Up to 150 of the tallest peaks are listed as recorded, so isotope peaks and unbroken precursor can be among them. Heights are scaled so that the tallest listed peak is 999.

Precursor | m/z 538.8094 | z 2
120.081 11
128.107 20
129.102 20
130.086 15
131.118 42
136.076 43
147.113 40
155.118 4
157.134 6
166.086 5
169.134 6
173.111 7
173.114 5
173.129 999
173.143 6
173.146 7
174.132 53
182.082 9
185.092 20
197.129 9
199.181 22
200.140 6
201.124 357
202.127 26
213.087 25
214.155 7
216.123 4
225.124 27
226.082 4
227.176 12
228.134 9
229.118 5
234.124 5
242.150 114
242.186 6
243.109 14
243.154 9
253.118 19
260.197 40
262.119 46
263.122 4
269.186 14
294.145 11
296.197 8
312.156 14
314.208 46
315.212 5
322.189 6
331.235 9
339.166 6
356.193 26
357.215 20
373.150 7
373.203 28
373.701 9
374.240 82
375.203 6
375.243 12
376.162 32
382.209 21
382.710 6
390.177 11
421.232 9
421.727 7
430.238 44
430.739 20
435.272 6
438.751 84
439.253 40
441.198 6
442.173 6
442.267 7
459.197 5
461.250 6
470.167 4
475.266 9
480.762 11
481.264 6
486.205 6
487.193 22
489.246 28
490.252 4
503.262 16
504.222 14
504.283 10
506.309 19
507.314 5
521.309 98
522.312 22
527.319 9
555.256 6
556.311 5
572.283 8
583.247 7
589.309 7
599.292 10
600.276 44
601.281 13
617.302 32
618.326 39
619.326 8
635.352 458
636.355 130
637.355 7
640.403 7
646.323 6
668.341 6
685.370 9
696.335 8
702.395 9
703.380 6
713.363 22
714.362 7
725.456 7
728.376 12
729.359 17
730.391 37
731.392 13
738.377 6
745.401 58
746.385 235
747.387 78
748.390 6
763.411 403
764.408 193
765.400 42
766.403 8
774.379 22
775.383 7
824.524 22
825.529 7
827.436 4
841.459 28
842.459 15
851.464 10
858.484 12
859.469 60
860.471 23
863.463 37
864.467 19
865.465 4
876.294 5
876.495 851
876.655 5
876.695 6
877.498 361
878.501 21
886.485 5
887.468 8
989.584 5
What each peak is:
147.113 y1 +K
260.197 y2 +L
374.240 y3 +N
521.309 y4 +F
635.352 y5 +N
763.411 y6 +Q
382.209 y6^2
876.495 y7 +L
438.751 y7^2
989.584 y8 +I
201.124 b2 +SI
314.208 b3 +L
442.267 b4 +Q
556.311 b5 +N
703.380 b6 +F
129.102 y1-H2O
130.086 y1-NH3
242.186 y2-H2O
357.215 y3-NH3
504.283 y4-NH3
618.326 y5-NH3
746.385 y6-NH3
859.469 y7-NH3
430.238 y7-NH3^2
296.197 b3-H2O
685.370 b6-H2O
173.129 a2
199.181 IL-CO internal
200.140 NL-CO internal
214.155 LQ-CO internal
227.176 IL internal
228.134 NL internal
234.124 NF-CO internal
242.150 LQ internal
243.109 QN internal
262.119 NF internal
356.193 LQN internal
375.203 FNL internal
376.162 NFN internal
390.177 QNF internal
489.246 NFNL internal
503.262 LQNF internal
504.222 QNFN internal
120.081 imm. F
174.132 a2 13C
202.127 b2 13C
243.154 LQ internal 13C
263.122 NF internal 13C
315.212 b3 13C
375.243 y3 13C
382.710 y6^2 13C
430.739 y7-NH3^2 13C
439.253 y7^2 13C
490.252 NFNL internal 13C
522.312 y4 13C
619.326 y5-NH3 13C
636.355 y5 13C
637.355 y5 13C2
747.387 y6-NH3 13C
748.390 y6-NH3 13C2
764.408 y6 13C
860.471 y7-NH3 13C
877.498 y7 13C
878.501 y7 13C2
Best match: SILQNFNLK [99%]
Chemical formula: C49H81N13O14
Theoretical neutral mass: 1075.6026 Da
Precursor error: +1.5 ppm
Backbone bonds with an ion: 8 of 8
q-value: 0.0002
Protein: Cytochrome P450 2C9 (CYP2C9, P11712)
Location: 451-459
Neutral mass: 1075.604 Da
Order not shown by the fragments: none

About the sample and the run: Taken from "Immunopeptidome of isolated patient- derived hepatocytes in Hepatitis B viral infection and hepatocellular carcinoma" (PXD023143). The origin of the sample is Homo sapiens. Sample details: extract: HLA-I bound peptides (immunoprecipitation). Measurement was carried out with no protease digestion. Setup: Orbitrap Fusion Lumos, HCD.